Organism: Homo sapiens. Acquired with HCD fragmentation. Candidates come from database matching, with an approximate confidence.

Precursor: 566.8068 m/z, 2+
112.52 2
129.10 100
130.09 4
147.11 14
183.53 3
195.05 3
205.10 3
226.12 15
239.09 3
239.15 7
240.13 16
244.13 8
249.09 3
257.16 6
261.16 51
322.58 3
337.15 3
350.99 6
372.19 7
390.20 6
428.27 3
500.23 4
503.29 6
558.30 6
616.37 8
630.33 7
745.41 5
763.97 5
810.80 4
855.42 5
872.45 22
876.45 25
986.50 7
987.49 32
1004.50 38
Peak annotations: y1 (147.11), y2 (261.16), y3 (390.20), y4 (503.29), y5 (616.37), y6 (745.41), y7 (876.45), y8 (1004.50), b2 (257.16), b5 (630.33), b7 (872.45), b8 (986.50), y1-H2O (129.10), y1-NH3 (130.09), y2-NH3 (244.13), y3-H2O (372.19), y8-NH3 (987.49), b2-H2O (239.15), b2-NH3 (240.13), b7-NH3 (855.42), precursor-NH3²⁺ (558.30)
Candidate sequences:
#1 KQMELLENK (99%)
Elemental formula: C48H85N13O16S | Precursor error: +2.9 ppm | Share of listed intensity explained: 86% | Protein's organism: Homo sapiens